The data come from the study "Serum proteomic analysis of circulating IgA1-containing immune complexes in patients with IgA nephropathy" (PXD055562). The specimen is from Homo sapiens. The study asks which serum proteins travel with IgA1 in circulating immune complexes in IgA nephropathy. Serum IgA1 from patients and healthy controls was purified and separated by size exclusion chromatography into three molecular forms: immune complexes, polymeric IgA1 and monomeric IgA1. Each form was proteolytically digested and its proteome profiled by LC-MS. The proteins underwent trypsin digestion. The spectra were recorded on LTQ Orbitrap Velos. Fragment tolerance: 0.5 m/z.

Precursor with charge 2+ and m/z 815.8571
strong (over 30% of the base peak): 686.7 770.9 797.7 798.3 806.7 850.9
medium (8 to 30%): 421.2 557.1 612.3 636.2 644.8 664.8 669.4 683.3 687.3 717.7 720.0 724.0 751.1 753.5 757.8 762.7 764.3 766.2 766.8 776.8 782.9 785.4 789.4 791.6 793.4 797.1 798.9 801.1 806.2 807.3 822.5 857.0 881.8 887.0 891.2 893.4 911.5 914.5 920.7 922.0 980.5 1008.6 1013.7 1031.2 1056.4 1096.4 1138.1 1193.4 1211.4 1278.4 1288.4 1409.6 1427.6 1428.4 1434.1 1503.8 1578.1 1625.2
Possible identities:
1. EETSGAYEKTDTDGK 99%
Mods: none
Chemical formula: C66H103N17O31
Explained intensity: 25%
Bond coverage: 8 of 14
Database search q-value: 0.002
Protein's organism: Homo sapiens
Neutral mass: 1629.700 Da
Assigned peaks: 636.2 = y6 | 764.3 = y7 | 893.4 = y8 | 1056.4 = y9 | 686.7 = y13++ | 1096.4 = b10 | 1211.4 = b11 | 1427.6 = b13 | 557.1 = b6-H2O | 1193.4 = b11-H2O | 1409.6 = b13-H2O | 806.7 = p-H2O++ | 1428.4 = b13 13C